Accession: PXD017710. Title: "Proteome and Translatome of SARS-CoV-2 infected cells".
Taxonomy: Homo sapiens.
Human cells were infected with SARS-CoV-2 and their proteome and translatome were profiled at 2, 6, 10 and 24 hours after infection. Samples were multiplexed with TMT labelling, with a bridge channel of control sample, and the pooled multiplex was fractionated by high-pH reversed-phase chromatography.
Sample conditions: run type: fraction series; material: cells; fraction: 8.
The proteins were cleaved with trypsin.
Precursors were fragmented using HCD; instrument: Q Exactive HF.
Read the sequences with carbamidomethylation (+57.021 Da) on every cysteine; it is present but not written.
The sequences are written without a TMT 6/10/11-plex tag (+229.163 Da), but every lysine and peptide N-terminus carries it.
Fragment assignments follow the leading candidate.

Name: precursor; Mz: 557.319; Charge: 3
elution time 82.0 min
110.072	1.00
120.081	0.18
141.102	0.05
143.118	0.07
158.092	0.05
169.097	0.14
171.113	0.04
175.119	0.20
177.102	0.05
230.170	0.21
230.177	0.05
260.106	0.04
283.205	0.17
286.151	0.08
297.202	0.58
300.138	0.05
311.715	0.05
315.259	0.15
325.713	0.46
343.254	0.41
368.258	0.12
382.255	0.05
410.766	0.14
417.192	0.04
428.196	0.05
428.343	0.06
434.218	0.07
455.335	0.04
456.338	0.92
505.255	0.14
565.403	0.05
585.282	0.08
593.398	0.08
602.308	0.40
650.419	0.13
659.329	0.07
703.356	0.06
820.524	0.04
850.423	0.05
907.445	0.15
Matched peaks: 175.119 [y1 +R]; 434.218 [y3 +MQ]; 505.255 [y4 +A]; 602.308 [y5 +P]; 703.356 [y6 +T]; 850.423 [y7 +F]; 907.445 [y8 +G]; 343.254 [b1 +I]; 456.338 [b2 +L]; 593.398 [b3 +H]; 297.202 [b3++]; 650.419 [b4 +G]; 325.713 [b4++]; 382.255 [b5++ +L]; 820.524 [b6 +G]; 410.766 [b6++]; 158.092 [y1-NH3]; 286.151 [y2-NH3]; 417.192 [y3-NH3]; 585.282 [y5-NH3]; 315.259 [a1]; 428.343 [a2]; 565.403 [a3]; 141.102 [int. PA-CO]; 143.118 [int. GL-CO]; 169.097 [int. PA]; 171.113 [int. GL]; 260.106 [int. MQ]; 300.138 [int. PAM]; 428.196 [int. PAMQ]; 110.072 [imm. H]; 120.081 [imm. F]; 230.170 [tag ion]
Sequences that fit:
- ILHGLGFTPAMQR (0.99)
Formula: C73[13C]4H125N20[15N]O18S
Theoretical neutral mass: 1668.9337 Da
Share of listed intensity explained: 92%
Bonds covered: 11 of 12
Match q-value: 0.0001
Protein: ATP-binding cassette sub-family F member 2 (ABCF2, Q9UG63)
Location: 211-223
Organism: Homo sapiens
Order not fixed by the main ion series: M11-Q12